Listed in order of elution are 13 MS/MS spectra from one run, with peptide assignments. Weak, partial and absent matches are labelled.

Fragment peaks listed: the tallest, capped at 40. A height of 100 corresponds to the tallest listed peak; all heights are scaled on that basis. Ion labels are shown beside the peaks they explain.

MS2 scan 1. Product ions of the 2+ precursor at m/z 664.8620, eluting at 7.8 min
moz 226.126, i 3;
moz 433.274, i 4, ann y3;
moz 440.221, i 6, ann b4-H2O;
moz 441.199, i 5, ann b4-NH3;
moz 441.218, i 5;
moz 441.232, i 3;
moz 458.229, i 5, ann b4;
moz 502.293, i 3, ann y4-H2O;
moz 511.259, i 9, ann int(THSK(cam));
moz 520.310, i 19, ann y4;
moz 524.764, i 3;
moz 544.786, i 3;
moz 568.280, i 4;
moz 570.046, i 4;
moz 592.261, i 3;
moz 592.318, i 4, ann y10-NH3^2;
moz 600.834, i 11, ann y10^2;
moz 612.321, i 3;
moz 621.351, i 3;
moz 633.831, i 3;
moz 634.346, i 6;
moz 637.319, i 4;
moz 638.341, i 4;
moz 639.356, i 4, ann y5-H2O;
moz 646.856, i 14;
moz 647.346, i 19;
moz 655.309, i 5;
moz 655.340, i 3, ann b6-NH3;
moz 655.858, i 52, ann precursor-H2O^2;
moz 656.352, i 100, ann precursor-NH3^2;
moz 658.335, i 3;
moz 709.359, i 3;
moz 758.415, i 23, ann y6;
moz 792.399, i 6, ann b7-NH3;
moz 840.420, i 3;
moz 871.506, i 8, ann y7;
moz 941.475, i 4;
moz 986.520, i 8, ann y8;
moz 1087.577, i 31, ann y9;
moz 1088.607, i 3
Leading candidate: QITDLTHSK(cam)TK, probability 65% / QITDLTHSKTK(cam), probability 5% / anything else, probability 30%
Observed mass: 1327.709 Da

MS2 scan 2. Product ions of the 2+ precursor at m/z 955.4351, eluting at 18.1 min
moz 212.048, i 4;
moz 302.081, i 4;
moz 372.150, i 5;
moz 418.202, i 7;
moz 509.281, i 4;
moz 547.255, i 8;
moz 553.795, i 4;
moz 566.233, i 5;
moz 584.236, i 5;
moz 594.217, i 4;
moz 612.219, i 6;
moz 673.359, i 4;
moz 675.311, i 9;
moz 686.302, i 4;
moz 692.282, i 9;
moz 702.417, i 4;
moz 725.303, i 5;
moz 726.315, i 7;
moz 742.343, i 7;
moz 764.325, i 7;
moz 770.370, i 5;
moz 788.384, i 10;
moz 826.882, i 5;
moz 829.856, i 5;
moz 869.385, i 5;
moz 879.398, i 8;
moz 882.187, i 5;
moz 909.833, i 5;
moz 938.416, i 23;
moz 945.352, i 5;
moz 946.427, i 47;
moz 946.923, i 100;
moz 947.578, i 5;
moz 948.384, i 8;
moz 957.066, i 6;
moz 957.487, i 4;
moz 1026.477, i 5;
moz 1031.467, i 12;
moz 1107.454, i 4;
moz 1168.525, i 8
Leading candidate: no confident match
Observed mass: 1908.856 Da

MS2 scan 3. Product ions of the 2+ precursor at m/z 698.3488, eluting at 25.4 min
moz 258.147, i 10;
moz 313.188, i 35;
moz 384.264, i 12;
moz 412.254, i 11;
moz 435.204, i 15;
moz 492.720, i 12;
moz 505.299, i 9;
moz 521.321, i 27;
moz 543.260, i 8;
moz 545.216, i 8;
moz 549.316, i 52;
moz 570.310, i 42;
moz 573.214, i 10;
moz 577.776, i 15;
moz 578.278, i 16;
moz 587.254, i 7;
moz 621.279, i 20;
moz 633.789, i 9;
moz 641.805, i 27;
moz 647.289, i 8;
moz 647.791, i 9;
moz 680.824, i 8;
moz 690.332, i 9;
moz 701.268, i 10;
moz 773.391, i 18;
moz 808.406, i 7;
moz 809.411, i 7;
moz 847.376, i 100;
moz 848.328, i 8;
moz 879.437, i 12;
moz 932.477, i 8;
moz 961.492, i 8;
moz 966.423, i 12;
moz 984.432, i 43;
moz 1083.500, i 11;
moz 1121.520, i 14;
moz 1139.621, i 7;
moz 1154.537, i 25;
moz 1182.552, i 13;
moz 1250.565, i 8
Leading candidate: unidentified
Observed mass: 1394.683 Da

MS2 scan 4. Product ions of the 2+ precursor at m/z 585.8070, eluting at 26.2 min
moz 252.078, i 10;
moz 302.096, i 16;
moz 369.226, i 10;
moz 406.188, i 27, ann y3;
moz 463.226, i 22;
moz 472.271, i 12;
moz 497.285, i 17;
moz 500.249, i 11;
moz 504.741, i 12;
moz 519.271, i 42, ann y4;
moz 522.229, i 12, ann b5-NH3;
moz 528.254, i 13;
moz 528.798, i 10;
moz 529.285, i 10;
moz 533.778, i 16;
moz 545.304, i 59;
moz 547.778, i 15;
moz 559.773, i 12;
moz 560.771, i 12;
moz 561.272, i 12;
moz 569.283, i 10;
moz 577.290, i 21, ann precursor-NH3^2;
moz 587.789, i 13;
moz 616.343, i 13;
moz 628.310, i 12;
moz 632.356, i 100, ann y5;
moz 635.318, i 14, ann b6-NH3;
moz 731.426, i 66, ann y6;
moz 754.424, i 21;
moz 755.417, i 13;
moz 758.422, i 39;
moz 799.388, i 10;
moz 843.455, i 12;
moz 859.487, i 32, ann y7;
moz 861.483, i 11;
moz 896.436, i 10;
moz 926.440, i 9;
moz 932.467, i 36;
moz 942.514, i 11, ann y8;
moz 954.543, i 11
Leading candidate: NNT(-h2o)QVLIAC(cam)R, probability 90%
Chemical formula: C48H83N17O15S
Explained intensity: 40%
From protein: Small nuclear ribonucleoprotein Sm D2 (BJG266_LOCUS33326, A0A815IEY3)
Observed mass: 1169.599 Da
Stretches of unproven order: A8-R10

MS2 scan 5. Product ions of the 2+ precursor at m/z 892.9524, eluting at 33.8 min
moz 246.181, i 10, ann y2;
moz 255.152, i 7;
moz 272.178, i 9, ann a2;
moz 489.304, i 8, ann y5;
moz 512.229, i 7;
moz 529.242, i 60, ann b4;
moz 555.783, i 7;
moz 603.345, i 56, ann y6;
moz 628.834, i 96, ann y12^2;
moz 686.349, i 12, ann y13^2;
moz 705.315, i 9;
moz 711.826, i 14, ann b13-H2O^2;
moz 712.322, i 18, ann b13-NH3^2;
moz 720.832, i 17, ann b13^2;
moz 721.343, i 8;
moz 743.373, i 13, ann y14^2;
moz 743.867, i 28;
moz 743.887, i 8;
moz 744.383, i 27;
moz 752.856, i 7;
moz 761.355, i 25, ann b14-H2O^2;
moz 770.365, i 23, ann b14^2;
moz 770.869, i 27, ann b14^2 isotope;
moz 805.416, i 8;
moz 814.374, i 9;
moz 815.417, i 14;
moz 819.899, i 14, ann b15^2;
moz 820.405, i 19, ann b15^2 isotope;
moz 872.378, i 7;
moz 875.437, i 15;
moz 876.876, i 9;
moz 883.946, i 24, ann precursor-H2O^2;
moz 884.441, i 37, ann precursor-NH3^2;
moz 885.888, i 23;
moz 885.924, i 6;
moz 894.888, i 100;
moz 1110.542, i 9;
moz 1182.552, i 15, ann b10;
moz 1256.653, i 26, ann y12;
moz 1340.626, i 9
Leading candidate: WINDPSS(fo)RPTNGSVVK, probability 30% / WINDPS(fo)SRPTNGSVVK, probability 30% / WINDPSSRPT(fo)NGSVVK, probability 25% / anything else, probability 15%
From protein: Dihydropteridine reductase (EDS130_LOCUS5553, A0A813TW41)
Observed mass: 1783.890 Da

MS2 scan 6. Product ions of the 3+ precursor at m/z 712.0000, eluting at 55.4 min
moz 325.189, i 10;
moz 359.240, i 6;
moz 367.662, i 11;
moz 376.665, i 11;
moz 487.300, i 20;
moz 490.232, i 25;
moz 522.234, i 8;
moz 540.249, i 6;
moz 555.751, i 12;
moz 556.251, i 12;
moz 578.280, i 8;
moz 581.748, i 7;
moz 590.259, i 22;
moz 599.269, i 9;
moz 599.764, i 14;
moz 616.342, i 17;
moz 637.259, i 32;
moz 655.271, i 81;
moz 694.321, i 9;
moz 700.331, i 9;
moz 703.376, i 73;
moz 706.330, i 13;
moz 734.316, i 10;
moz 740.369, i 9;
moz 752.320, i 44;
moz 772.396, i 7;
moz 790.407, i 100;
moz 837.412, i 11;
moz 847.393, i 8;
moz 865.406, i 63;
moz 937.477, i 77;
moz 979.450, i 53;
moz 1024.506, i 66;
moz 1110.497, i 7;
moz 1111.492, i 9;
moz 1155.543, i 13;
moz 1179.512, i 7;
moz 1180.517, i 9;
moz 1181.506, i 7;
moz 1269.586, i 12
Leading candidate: no confident match
Observed mass: 2132.978 Da

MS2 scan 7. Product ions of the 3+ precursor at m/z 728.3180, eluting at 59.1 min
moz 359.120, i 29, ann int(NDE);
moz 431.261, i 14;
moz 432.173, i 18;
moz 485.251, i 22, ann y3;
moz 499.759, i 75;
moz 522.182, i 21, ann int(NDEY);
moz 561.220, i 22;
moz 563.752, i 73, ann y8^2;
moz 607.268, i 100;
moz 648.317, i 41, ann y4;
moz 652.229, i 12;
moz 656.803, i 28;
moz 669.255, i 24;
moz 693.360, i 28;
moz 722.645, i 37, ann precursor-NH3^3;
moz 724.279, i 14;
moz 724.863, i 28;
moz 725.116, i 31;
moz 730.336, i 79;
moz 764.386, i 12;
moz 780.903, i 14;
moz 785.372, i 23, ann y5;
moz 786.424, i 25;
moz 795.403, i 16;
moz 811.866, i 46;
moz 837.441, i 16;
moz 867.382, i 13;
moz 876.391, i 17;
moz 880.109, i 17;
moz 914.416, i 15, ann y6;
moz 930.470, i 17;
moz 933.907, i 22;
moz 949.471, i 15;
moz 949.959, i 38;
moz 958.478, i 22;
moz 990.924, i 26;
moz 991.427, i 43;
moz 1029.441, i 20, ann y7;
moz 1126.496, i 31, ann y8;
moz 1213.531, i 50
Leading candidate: TVNDEYFSTPN(deam)EHYYFR, probability 80% / TVNDEYFTSPN(deam)EHYYFR, probability 5%
Observed mass: 2181.932 Da

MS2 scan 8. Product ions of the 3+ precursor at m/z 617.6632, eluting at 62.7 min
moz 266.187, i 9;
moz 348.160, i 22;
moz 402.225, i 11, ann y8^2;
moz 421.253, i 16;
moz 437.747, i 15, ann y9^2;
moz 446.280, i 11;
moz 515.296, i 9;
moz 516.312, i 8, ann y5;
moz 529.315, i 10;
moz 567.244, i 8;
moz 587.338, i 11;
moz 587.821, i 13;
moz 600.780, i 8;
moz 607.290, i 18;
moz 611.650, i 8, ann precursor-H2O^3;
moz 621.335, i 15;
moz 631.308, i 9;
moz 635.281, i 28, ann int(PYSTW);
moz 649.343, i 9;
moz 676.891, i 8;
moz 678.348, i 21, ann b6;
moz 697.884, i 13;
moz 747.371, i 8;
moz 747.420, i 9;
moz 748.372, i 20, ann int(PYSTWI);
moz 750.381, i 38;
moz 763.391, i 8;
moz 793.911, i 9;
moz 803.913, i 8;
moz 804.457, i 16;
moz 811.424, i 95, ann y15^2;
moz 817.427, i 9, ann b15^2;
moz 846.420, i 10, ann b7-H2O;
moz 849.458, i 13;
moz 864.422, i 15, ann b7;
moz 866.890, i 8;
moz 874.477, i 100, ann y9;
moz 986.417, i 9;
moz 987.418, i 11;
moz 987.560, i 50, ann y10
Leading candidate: TKPYSTWIAT(-h2o)GFALNAK, probability 35% / anything else, probability 65%
Observed mass: 1849.968 Da

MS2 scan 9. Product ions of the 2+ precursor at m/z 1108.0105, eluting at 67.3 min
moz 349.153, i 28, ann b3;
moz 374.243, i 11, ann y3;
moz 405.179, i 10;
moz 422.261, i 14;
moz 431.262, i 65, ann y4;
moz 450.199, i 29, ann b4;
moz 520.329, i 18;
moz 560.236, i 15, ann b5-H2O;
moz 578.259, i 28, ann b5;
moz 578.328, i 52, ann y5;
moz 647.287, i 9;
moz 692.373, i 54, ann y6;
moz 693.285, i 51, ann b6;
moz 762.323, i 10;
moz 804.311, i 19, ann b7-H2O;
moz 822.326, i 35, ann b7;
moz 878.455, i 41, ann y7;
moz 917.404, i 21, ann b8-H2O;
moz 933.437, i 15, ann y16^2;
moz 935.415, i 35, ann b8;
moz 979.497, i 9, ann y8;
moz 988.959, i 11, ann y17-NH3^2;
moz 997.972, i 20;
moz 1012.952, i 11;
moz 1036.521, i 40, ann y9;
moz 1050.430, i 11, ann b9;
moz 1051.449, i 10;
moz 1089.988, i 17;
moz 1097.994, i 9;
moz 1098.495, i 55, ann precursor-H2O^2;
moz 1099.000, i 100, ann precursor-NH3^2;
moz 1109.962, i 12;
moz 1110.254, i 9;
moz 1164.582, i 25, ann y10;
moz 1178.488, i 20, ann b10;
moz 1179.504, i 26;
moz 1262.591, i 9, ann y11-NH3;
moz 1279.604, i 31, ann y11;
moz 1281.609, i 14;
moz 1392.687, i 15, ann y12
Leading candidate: GYQTQDEIDQGTWNFGLNK at M+1, probability 90%
Chemical formula: C97H140N26O34
Explained intensity: 81%
Observed mass: 2214.006 Da (M+1 peak)
Stretches of unproven order: G1-Q3, L17-K19

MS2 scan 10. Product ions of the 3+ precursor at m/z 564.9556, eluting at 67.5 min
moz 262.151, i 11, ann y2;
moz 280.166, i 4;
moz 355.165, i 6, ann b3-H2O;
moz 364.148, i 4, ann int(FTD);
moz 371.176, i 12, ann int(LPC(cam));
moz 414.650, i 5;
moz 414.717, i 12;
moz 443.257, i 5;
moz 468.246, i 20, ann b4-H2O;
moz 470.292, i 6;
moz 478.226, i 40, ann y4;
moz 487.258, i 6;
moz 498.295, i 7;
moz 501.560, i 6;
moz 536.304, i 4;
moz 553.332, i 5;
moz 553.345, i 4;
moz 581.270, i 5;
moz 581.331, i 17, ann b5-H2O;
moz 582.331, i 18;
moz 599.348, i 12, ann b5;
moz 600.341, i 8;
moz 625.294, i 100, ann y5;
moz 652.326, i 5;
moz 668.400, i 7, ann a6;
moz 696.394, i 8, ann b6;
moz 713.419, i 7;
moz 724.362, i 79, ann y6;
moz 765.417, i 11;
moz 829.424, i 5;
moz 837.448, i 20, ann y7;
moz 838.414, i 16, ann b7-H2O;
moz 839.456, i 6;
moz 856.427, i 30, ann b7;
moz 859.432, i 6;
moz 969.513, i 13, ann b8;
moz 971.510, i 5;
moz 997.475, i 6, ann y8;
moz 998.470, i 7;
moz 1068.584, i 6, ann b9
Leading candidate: EKS(fo)LLPC(cam)IVFTDSR, probability 80% / (fo)-EKSLLPC(cam)IVFTDSR, probability 10%
From protein: Uncharacterized protein (EDS130_LOCUS2559, A0A813PUE4)
Observed mass: 1691.845 Da

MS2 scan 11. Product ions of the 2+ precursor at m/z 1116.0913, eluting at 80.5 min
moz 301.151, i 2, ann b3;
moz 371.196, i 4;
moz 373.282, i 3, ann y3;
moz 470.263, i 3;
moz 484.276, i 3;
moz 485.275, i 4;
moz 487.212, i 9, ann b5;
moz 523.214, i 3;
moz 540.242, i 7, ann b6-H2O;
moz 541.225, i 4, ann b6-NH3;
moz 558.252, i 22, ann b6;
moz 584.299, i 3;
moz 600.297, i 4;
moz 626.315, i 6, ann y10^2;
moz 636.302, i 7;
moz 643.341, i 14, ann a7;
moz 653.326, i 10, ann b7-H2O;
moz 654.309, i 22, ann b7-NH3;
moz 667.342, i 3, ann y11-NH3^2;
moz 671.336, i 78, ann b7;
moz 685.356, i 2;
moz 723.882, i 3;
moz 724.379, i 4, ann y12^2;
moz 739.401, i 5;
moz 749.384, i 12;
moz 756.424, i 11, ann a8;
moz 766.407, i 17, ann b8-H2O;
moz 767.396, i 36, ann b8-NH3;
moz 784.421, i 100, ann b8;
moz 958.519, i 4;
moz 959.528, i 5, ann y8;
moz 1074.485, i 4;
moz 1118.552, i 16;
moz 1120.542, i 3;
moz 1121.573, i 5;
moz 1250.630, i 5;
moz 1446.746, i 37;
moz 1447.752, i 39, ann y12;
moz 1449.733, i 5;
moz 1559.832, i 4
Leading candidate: SNVADALIPVEYTE(me)NEVIIK, probability 20% / SNVADALIPVEYTENE(me)VIIK, probability 20% / anything else, probability 60%
Observed mass: 2230.168 Da

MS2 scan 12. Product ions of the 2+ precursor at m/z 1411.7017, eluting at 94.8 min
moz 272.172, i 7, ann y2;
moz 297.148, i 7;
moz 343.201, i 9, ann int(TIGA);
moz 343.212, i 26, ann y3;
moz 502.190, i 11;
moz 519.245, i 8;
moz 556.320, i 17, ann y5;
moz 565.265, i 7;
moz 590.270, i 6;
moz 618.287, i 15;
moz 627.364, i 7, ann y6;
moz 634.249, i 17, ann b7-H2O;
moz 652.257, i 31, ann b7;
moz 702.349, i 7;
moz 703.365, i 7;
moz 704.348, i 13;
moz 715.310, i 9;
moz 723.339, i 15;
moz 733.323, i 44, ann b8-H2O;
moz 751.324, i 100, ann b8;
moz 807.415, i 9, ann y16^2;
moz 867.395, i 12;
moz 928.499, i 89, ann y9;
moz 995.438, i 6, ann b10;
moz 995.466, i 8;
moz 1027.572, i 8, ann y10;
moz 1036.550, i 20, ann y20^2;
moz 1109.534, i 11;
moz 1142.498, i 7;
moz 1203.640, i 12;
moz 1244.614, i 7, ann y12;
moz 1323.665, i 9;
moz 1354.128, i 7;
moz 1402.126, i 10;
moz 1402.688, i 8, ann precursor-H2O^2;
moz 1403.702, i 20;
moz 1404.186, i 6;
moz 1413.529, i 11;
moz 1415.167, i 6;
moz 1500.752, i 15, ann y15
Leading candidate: SGSADSFVPFLTIGAQGC(cam)VPGFANVAPR, probability 90%
Chemical formula: C126H192N34O38S
Explained intensity: 66%
Observed mass: 2821.389 Da
Stretches of unproven order: S1-F7, P9-F10, L11-T12, G14-Q16, G17-C18, P20-F22, N24-V25, P27-R28

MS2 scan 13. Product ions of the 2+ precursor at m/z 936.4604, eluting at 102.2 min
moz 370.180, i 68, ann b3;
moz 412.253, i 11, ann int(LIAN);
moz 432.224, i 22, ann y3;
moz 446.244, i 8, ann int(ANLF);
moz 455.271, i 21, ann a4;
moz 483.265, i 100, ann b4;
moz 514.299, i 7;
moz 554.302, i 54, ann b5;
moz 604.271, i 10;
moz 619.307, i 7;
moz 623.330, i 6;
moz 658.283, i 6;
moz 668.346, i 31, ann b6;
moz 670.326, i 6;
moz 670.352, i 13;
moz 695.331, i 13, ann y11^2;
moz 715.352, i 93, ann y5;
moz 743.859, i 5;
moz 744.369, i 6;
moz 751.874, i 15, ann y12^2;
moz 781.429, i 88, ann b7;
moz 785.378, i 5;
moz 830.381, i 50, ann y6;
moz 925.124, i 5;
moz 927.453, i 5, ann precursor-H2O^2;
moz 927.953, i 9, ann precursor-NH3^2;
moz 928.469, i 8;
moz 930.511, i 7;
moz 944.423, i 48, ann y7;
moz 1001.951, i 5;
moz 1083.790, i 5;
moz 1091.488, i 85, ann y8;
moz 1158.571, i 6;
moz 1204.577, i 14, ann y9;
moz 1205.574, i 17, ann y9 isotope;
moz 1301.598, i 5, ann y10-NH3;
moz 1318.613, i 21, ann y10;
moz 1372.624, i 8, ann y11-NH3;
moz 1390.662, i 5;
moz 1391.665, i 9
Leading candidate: C(pyrocam)LLIANLFNDPWEQR, probability 70% / anything else, probability 30%
Observed mass: 1870.906 Da

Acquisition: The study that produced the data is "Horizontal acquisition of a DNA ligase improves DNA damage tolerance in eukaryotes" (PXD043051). The sample was sourced from Adineta vaga. Conditions of this sample: material: whole animal soluble protein extract. Cleaved with trypsin. Instrument: timsTOF Pro.